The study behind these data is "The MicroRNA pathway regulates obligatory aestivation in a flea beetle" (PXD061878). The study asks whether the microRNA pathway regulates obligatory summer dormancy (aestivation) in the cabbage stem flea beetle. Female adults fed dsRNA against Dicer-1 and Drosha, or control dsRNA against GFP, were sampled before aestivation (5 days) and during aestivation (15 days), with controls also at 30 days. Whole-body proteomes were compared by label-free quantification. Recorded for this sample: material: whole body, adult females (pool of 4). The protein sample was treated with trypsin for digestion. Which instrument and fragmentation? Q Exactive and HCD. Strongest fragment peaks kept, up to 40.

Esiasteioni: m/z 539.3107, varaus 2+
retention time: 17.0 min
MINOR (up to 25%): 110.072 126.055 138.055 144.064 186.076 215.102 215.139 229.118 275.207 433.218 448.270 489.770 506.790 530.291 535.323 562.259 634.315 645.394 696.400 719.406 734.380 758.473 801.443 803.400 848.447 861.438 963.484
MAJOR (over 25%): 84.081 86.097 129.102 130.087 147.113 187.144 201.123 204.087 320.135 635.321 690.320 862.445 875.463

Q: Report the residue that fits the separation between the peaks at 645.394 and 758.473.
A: Between the peaks lies a gap of 113.079, matching leucine or isoleucine (L/I), for which the residue mass is 113.084.

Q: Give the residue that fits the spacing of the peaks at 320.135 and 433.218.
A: They sit 113.083 apart, and that matches leucine or isoleucine (L/I) (residue mass 113.084).

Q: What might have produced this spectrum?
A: [Gln->pyro-Glu]-QAHLEQLKK
Chance of being right: 90%
Next best: none in contention

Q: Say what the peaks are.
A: {"immonium K-NH3": 84.08, "immonium L/I": 86.10, "immonium H": 110.07, "y1-H2O": 129.10, "y1-NH3": 130.09, "y1": 147.11, "y2": 275.21, "b3": 320.14, "b4": 433.22, "y7 2+": 448.27, "b5": 562.26, "y5": 645.39, "b6": 690.32, "y6": 758.47, "b7": 803.40}

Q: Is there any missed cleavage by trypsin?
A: The count is 1, after K8.